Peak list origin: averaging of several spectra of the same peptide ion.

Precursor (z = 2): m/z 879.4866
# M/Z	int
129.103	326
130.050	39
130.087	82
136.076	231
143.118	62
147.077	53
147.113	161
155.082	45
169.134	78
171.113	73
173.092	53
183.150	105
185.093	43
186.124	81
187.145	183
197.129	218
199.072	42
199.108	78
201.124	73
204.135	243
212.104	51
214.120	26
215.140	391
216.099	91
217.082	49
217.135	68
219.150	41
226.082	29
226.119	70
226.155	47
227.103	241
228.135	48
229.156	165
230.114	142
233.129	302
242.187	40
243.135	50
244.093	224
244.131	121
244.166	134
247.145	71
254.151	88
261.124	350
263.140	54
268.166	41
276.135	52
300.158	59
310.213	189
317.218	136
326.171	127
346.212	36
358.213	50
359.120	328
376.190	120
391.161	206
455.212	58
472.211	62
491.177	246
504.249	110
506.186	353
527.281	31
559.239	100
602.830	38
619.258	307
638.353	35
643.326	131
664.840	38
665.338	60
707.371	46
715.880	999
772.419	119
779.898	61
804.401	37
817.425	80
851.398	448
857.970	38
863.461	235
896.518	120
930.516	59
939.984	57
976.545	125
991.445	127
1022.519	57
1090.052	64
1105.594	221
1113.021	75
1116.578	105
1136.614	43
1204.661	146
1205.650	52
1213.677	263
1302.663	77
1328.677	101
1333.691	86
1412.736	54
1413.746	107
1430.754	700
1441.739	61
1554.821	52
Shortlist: {"LTIPEVELPNAELLGK and a sodium ion in place of a proton (+21.982 Da), position not fixed by the fragments": "99%"}
Organism: Escherichia coli
Ion assignments: 129.103 [y1-H2O], 130.087 [y1-NH3], 147.113 [y1], 186.124 [y2-H2O], 187.145 [a2], 197.129 [b2-H2O], 204.135 [y2], 215.140 [b2], 310.213 [b3-H2O], 317.218 [y3], 326.171 [internal-PEV], 455.212 [internal-PEVE], 602.830 [y11^2], 707.371 [y13-NH3^2], 715.880 [y13^2], 772.419 [y14^2], 863.461 [y8], 976.545 [y9], 1105.594 [y10], 1204.661 [y11], 1205.650 [y11+i], 1328.677 [b12], 1333.691 [y12], 1412.736 [y13-H2O], 1413.746 [y13-NH3], 1430.754 [y13], 1441.739 [b13], 1554.821 [b14]

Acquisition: Sample organism: Escherichia coli. Fragmentation mode: HCD.